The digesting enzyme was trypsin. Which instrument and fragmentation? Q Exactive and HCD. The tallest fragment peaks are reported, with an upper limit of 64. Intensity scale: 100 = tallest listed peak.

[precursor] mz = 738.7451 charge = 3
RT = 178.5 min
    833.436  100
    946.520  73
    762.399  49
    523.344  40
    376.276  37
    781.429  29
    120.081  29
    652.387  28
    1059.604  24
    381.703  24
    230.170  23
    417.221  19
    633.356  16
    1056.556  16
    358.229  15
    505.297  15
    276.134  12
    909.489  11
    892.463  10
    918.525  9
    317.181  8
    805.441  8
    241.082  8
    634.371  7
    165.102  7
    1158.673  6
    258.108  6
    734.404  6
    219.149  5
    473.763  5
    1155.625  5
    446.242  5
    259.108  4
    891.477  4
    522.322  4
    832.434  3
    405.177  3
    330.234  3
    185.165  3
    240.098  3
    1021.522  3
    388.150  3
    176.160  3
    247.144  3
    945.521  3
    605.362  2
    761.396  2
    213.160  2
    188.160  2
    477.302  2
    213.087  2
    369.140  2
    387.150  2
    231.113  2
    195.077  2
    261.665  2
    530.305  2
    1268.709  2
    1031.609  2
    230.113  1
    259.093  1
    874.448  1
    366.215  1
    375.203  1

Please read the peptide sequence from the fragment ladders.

The uncharged mass of the precursor at m/z 738.7451 (3+) is 2213.213 Da.

Stepping through the y ions from the C-terminus, beginning from water plus a proton (19.018):
y1 376.276: +357.258 = K(+229.16)
y2 523.344: +147.068 = F
y3 652.387: +129.043 = E
y4 781.429: +129.042 = E
y5 909.489: +128.060 = Q
y6 1056.556: +147.067 = F
y7 1155.625: +99.069 = V
y8 1268.709: +113.084 = L/I
Spacing between the final y ion and MH+: 945.51 = an unread stretch

b fragments, read from the N-terminus, starting with one proton (1.007):
b1 358.229: +357.222 = Q with the terminal +229.16
b2 505.297: +147.068 = F
b3 633.356: +128.059 = Q
b4 762.399: +129.043 = E
b5 833.436: +71.037 = A
b6 946.520: +113.084 = L/I
b7 1059.604: +113.084 = L/I
b8 1158.673: +99.069 = V

The matched peptide is (tmt)-QFQEAIIVFQEEFK(tmt), calculated mass 2213.214 Da. These steps cannot tell L from I.

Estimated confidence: 0.99
Fragment assignments: immonium F 120.081, internal IV-CO 185.165, internal IV 213.160, internal VF-CO 219.149, internal QE-CO 230.113, tag ion 230.170, internal QE-H2O 240.098, internal EE-H2O 241.082, internal VF 247.144, internal QE 258.108, internal EE 259.093, internal FQ 276.134, a1 330.234, b1 358.229, internal QEE-H2O 369.140, internal VFQ 375.203, y1 376.276, internal QEE 387.150, internal FQE 405.177, y5-H2O^2+ 446.242, a2 477.302, b2 505.297, y2 523.344, a3 605.362, b3 633.356, y3-H2O 634.371, y3 652.387, a4 734.404, b4 762.399, y4 781.429, a5 805.441, b5 833.436, y5-H2O 891.477, y5-NH3 892.463, y5 909.489, a6 918.525, b6 946.520, a7 1031.609, y6 1056.556, b7 1059.604, y7 1155.625, b8 1158.673, y8 1268.709